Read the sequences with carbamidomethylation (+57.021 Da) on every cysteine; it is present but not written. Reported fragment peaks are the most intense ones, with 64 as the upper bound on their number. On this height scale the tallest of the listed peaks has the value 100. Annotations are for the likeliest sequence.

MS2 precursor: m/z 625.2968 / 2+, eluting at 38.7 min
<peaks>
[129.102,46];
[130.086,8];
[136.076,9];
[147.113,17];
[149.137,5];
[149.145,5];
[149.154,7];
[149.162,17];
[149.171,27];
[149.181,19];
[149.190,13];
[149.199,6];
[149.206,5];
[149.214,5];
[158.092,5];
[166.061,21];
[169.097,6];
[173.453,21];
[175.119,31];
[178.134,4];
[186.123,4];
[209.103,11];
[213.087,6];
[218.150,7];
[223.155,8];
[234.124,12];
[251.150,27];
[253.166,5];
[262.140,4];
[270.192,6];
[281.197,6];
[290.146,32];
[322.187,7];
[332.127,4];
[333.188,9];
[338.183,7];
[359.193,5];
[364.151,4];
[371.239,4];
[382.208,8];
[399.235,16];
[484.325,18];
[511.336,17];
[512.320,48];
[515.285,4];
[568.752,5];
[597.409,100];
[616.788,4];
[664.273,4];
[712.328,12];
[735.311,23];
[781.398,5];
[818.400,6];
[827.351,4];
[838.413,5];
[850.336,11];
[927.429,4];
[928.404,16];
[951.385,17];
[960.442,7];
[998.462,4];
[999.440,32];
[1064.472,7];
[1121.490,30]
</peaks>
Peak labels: imm. Y at 136.076, y1-NH3 at 158.092, y1 at 175.119, a2 at 223.155, b2 at 251.150, b3 at 322.187, y3 at 333.188, y10 2+ at 568.752, y6 at 712.328, y7 at 827.351, y8 at 928.404, y9 at 999.440
Match: IHATDYTN[+0.9840]ASR (good, 95%)
Monoisotopic mass: 1248.5735 Da
Backbone bonds with an ion: 7 of 10
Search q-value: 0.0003
Protein: Glycerol kinase (glpK, Q8RHZ9)
Organism: Fusobacterium nucleatum
Measured neutral mass: 1248.579 Da
Residues whose order the peaks leave open: Y6-N8, A9-S10

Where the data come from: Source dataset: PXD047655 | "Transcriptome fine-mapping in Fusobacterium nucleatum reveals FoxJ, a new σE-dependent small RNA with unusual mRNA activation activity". Species: Fusobacterium nucleatum subsp. nucleatum ATCC 23726. Sample details: strain: ATCC 23726; material: cells; genome: NZ_CP028109.1. Proteolysis: trypsin. Fragmentation was carried out by HCD, with Orbitrap Fusion as the instrument.